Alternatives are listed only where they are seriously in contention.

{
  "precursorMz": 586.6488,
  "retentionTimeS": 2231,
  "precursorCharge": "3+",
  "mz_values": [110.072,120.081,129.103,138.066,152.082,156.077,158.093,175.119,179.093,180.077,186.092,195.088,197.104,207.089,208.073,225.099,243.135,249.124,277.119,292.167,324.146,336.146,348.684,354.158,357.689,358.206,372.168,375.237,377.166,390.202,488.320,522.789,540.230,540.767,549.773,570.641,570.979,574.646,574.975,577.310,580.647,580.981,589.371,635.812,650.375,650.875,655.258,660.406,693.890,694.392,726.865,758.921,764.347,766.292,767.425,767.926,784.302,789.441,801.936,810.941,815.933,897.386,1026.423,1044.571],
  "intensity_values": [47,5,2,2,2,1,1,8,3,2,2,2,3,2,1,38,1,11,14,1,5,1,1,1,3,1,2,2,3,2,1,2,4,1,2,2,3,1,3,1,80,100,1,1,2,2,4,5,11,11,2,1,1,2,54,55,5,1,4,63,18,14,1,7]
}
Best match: HSFSVRPGTEATISIR
Probability correct: 99%
Elemental formula: C76H124N24O24
Theoretical neutral mass: 1756.9220 Da
Error: +1.4 ppm
Share of listed intensity explained: 82%
Cleavages seen: 11 of 15
Fragment annotation: 110.072 H immonium | 120.081 F immonium | 158.093 y1-17 | 175.119 y1 | 197.104 a2 | 207.089 b2-18 | 225.099 b2 | 348.684 b6-18^2 | 354.158 b3-18 | 357.689 b6^2 | 358.206 y3-17 | 372.168 b3 | 375.237 y3 | 488.320 y4 | 522.789 y10^2 | 540.767 b10-18^2 | 549.773 b10^2 | 580.647 p-18^3 | 580.981 p-18^3+i | 589.371 y5 | 635.812 b12^2 | 650.375 y12^2 | 650.875 y12^2+i | 660.406 y6 | 693.890 y13^2 | 694.392 y13^2+i | 726.865 b14-18^2 | 767.425 y14^2 | 767.926 y14^2+i | 789.441 y7 | 801.936 y15-18^2 | 810.941 y15^2 | 1044.571 y10

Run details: The sample derives from Homo sapiens. MS/MS fragmentation: HCD.